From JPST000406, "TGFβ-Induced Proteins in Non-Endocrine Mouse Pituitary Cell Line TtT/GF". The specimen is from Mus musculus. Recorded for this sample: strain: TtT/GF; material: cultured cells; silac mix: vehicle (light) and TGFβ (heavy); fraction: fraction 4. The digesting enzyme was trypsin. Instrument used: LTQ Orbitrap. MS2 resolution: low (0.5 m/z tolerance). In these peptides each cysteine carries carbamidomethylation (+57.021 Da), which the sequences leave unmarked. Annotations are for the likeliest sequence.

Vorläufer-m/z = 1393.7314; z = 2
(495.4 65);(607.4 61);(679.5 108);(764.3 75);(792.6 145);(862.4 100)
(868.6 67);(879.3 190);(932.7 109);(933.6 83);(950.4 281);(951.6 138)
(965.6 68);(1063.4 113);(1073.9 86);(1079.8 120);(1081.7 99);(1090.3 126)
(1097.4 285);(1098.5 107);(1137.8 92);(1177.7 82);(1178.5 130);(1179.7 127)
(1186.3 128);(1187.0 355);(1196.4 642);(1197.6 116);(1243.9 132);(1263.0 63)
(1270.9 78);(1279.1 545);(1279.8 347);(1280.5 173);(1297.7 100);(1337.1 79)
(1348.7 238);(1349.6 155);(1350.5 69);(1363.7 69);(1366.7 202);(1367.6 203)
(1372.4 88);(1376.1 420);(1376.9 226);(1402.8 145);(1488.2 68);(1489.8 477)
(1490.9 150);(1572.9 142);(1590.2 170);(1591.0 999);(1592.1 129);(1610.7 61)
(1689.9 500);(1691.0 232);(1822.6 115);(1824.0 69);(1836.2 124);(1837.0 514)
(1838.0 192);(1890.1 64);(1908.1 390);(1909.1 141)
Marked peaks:
mz,ion
495.4,y5
679.5,y7
792.6,y8
862.4,b16++ or b8-NH3
879.3,b8
950.4,b9
951.6,b9 13C
1097.4,b10
1098.5,b10 13C
1177.7,y23-H2O++
1178.5,b11-H2O
1187.0,y23++
1196.4,b11
1243.9,y24++
1279.1,y25++
1280.5,b12-NH3
1297.7,b12
1337.1,y26++
1367.6,b13-NH3
1402.8,y14
1489.8,y15
1490.9,y15 13C
1572.9,y16-H2O
1591.0,y16
1592.1,y16 13C
1610.7,b15
1689.9,y17
1691.0,y17 13C
1837.0,y18
1838.0,y18 13C
1890.1,y19-H2O
1908.1,y19
1909.1,y19 13C
Interpretation: NDANPETHAFVTSPEIVTALAIAGTLK(+6), probability 99%
Mass error: -4.0 ppm
Share of listed intensity explained: 67%
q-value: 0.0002
From protein: Aconitate hydratase, mitochondrial (Aco2, Q99KI0)
Taxon: Mus musculus
Observed mass: 2785.448 Da
Order not fixed by the main ion series: P5-H8, P14-E15, I16-A19, A21-I22, A23-K27